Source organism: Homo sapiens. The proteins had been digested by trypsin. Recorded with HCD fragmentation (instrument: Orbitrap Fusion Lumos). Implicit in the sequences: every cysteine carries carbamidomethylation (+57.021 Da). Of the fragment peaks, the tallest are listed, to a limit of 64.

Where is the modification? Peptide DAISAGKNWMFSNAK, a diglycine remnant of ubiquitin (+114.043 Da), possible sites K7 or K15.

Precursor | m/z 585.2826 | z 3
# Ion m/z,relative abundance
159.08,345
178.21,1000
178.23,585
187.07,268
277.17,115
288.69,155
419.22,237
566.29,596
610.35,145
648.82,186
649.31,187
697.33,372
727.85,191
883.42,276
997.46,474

A modification at K7 accounts for y5+ at 566.29, y6+ at 697.33 and y7+ at 883.42, whereas one at K15 does not. The modification lies on K7, hence DAISAGK[GG]NWMFSNAK.

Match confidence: 99%
Ions assigned:
  566.29 y5+
  997.46 y8+
  697.33 y6+
  159.08 a2+
  883.42 y7+
  187.07 b2+
  419.22 y4+
  727.85 y12++
  649.31 y10++ isotope
  648.82 y10++